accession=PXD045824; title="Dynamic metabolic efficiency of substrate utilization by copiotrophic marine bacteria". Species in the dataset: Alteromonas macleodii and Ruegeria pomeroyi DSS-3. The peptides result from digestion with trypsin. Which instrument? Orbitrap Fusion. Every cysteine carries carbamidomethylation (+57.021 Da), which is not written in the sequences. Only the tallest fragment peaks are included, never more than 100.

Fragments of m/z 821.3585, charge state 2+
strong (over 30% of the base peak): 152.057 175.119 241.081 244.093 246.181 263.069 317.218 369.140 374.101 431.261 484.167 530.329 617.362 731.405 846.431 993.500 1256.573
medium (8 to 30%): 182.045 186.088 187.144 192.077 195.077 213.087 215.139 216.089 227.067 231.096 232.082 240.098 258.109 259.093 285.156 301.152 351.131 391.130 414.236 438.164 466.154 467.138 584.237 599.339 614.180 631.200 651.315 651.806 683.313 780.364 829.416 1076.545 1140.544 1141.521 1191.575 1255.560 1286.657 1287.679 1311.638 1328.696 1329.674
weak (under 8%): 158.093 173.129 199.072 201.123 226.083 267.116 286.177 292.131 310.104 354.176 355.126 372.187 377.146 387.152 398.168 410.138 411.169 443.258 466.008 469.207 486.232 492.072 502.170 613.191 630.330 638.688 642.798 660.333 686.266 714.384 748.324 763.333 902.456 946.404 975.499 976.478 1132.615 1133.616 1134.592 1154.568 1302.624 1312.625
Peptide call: EEQDM(ox)FDNSVNAVK
Match confidence: 0.99
Chemical formula: C67H104N18O28S; Precursor mass error: +2.2 ppm; Backbone bonds with an ion: 11 of 13; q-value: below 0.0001; From protein: Malate dehydrogenase (mdh, Q5LXE1); Organism: Ruegeria pomeroyi; Order taken from the database: V13-K14
Explained peaks: 158.093 [int. NA-CO], 186.088 [int. NA], 231.096 [a2], 240.098 [int. EQ-H2O], 241.081 [b2-H2O], 244.093 [int. QD], 246.181 [y2], 258.109 [int. EQ], 259.093 [b2], 263.069 [int. DM(ox)], 285.156 [int. VNA], 301.152 [int. NSV], 317.218 [y3], 369.140 [b3-H2O], 372.187 [int. SVNA], 377.146 [int. FDN], 387.152 [b3], 391.130 [int. QDM(ox)], 410.138 [int. DM(ox)F], 414.236 [y4-NH3], 431.261 [y4], 484.167 [b4-H2O], 530.329 [y5], 617.362 [y6], 631.200 [b5-H2O], 683.313 [y12-H2O++], 714.384 [y7-NH3], 731.405 [y7], 748.324 [y13-NH3++], 846.431 [y8], 976.478 [y9-NH3], 993.500 [y9], 1140.544 [y10], 1255.560 [y11], 1256.573 [y11 isotope]